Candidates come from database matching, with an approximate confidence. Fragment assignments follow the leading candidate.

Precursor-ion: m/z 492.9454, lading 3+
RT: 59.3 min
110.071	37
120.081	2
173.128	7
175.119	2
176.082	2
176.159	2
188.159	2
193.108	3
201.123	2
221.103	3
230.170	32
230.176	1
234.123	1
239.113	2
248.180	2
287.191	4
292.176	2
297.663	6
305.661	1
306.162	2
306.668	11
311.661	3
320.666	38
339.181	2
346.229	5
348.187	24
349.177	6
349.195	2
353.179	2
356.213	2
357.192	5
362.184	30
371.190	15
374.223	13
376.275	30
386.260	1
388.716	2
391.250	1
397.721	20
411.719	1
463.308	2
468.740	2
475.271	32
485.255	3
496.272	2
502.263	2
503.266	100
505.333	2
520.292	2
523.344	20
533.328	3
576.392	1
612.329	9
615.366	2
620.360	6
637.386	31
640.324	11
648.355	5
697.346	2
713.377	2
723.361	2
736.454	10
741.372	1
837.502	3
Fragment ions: 110.071 is H immonium, 120.081 is F immonium, 173.128 is int. TV-CO, 201.123 is int. TV, 221.103 is int. HT-H2O, 230.170 is intact tag, 239.113 is int. HT, 287.191 is b1, 311.661 is b4-H2O^2, 320.666 is b4^2, 346.229 is a2, 356.213 is b2-H2O, 362.184 is b5-H2O^2, 371.190 is b5^2, 374.223 is b2, 376.275 is y1, 411.719 is b6-H2O^2, 468.740 is b7-H2O^2, 475.271 is a3, 485.255 is b3-H2O, 503.266 is b3, 505.333 is y2-H2O, 523.344 is y2, 612.329 is a4, 620.360 is y3-NH3, 637.386 is y3, 640.324 is b4, 713.377 is a5, 723.361 is b5-H2O, 736.454 is y4, 741.372 is b5, 837.502 is y5
Putative peptide: [TMT6plex]-GSEHTVNFK[TMT6plex] (0.99)
Mods: a TMT 6/10/11-plex tag on the N-terminus and a TMT 6/10/11-plex tag on K9 | Matched intensity: 79% | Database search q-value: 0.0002 | Residues the ladder does not order: none

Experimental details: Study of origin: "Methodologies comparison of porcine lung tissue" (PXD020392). Sample organism: Sus scrofa domesticus. Recorded for this sample: material: lung tissue; tmt mix: control and hydrogen sulfide inhalation lung samples; fraction: fraction 4. Digestion protease: trypsin. Tandem mass spectra were obtained on Orbitrap Fusion Lumos by means of HCD fragmentation.